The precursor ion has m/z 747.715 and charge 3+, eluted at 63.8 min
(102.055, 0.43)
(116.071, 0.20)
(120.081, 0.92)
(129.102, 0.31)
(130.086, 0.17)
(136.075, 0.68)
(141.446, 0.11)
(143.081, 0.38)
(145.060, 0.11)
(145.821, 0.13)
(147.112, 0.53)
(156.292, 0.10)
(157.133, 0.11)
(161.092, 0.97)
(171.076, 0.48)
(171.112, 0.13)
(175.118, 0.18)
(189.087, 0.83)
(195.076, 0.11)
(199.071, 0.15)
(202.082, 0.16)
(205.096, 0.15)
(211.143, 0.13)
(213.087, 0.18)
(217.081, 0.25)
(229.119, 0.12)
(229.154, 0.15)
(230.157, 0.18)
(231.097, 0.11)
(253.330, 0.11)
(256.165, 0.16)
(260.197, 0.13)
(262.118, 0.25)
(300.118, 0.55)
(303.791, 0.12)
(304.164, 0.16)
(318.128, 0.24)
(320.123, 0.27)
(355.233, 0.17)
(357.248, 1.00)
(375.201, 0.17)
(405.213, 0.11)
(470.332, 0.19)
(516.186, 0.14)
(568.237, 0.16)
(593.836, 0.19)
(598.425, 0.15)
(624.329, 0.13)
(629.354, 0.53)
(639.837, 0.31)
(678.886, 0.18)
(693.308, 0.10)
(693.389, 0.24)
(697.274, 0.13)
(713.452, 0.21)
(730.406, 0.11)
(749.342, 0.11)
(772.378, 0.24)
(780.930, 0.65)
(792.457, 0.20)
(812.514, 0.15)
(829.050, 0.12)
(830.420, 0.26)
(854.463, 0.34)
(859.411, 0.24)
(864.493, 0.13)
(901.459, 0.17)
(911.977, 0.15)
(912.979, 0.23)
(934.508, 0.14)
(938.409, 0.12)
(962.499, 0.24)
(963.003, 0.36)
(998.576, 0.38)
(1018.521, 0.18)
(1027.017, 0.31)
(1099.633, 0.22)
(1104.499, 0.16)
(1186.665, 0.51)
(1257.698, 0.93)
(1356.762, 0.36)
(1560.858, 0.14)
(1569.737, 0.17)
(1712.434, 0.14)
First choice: TSETDFGFVASTGEVDKLPLK (confidence 99%)
Bond coverage: 17 of 20 | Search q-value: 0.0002 | From protein: Uncharacterized protein LOC116303762 (LOC116303762, A0A6P8ISL7)
Annotation: [(147.112, "y1"), (260.197, "y2"), (357.248, "y3"), (470.332, "y4"), (598.425, "y5"), (713.452, "y6"), (812.514, "y7"), (998.576, "y9"), (1099.633, "y10"), (1186.665, "y11"), (593.836, "y11 2+"), (1257.698, "y12"), (629.354, "y12 2+"), (1356.762, "y13"), (678.886, "y13 2+"), (1560.858, "y15"), (780.930, "y15 2+"), (854.463, "y16 2+"), (911.977, "y17 2+"), (962.499, "y18 2+"), (1027.017, "y19 2+"), (189.087, "b2"), (318.128, "b3"), (129.102, "y1-H2O"), (130.086, "y1-NH3"), (1018.521, "y19-NH3 2+"), (171.076, "b2-H2O"), (300.118, "b3-H2O"), (516.186, "b5-H2O"), (161.092, "a2"), (171.112, "int VA"), (199.071, "int SE-H2O"), (205.096, "int FG"), (211.143, "int LP"), (213.087, "int ET-H2O"), (217.081, "int SE"), (229.119, "int EV"), (231.097, "int ET"), (304.164, "int GFV"), (320.123, "int DFG"), (375.201, "int GFVA"), (405.213, "int FVAS"), (102.055, "immonium E"), (120.081, "immonium F"), (963.003, "y18 2+ isotope")]

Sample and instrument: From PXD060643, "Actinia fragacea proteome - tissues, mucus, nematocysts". Taxonomy: Actinia fragacea. Experimental condition: material: nematocysts; extract: SDT buffer protein extract, trypsin digest. Proteolytic enzyme: trypsin. Mass spectrometer used: Q Exactive HF.